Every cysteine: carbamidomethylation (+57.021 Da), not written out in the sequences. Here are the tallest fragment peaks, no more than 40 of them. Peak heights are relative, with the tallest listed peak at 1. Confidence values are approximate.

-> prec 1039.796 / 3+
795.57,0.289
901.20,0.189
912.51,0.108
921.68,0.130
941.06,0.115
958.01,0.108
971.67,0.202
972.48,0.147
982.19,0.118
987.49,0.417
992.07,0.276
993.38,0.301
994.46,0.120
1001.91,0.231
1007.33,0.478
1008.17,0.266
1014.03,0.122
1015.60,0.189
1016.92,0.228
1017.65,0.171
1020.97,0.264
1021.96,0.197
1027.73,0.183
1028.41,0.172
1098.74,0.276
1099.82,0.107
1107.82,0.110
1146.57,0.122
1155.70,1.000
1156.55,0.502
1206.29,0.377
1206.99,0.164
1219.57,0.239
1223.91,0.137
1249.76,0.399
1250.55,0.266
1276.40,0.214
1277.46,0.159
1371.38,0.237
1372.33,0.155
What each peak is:
993.38  y8
1219.57  y10
1276.40  y11
971.67  y17++
1028.41  y18++
1155.70  y21++
1206.29  y22++
1249.76  y23++
1371.38  y25++
987.49  y27+++
921.68  b18++
941.06  b19-H2O++
1007.33  precursor-H3PO4+++
994.46  y8 isotope
Best match: SASMNESTPTGITDHIAQGPEPNLEES[Phospho]PK
Confidence: highly likely, 90%
Formula: C126H202N35O53PS
Calculated monoisotopic mass: 3116.3646 Da
Backbone bonds with an ion: 10 of 28
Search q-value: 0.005
Measured neutral mass: 3116.366 Da
Cleavage: one end was not made by the enzyme
Residues the ladder does not order: S1-A2, S3-M4, N5-E6, P9-G11, T13-Q18, P20-E21, P22-K29

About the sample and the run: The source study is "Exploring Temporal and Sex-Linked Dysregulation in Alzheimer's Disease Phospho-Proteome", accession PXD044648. The sample was taken from Mus musculus. Recorded for this sample: material: hippocampus; time: 9 months of age; extract: TiO2-enriched phosphopeptides. Proteins were digested with trypsin. Fragmentation by CID; spectra measured on LTQ Orbitrap Elite. MS2 resolution: low (0.5 m/z tolerance).